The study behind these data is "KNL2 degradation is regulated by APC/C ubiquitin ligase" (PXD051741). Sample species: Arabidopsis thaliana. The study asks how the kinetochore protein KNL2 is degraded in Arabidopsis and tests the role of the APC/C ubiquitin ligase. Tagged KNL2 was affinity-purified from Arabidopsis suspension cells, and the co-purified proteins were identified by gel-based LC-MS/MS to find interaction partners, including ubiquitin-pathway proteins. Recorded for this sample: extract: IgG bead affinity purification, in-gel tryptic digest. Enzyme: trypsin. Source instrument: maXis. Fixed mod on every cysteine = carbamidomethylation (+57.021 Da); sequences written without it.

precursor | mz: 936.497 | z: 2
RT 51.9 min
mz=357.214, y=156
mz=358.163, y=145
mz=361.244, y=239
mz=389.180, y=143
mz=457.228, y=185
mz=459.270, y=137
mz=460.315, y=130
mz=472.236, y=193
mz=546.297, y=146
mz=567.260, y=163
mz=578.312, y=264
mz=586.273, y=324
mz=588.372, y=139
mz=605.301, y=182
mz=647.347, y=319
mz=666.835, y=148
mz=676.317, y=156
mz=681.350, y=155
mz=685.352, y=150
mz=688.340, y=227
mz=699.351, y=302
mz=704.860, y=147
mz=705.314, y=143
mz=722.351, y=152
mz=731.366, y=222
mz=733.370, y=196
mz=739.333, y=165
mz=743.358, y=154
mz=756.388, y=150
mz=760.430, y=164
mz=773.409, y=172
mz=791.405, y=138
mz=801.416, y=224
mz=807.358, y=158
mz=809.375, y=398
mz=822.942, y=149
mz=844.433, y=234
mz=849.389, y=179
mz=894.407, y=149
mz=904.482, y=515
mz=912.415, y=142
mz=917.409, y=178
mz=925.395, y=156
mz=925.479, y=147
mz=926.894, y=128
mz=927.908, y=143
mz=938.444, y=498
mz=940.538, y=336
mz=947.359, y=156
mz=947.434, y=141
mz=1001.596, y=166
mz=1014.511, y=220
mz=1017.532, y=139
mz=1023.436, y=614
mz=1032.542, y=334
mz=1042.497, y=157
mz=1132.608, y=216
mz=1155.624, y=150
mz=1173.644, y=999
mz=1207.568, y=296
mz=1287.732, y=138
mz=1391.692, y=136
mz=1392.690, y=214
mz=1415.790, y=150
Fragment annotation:
361.244: y3
460.315: y4
588.372: y5
1001.596: y9
1173.644: y11
1415.790: y13
457.228: b4
586.273: b5
699.351: b6
756.388: b7
1155.624: y11-H2O
681.350: b6-H2O
358.163: internal VEE
Interpretation: EVVEEIGDTNVVQVITK
Posterior probability: 99%
Lower-ranked matches: none close
Chemical formula: C81H138N20O30 | Explained intensity: 23% | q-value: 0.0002 | Residues whose order the peaks leave open: E1-E4, T9-V12, I15-K17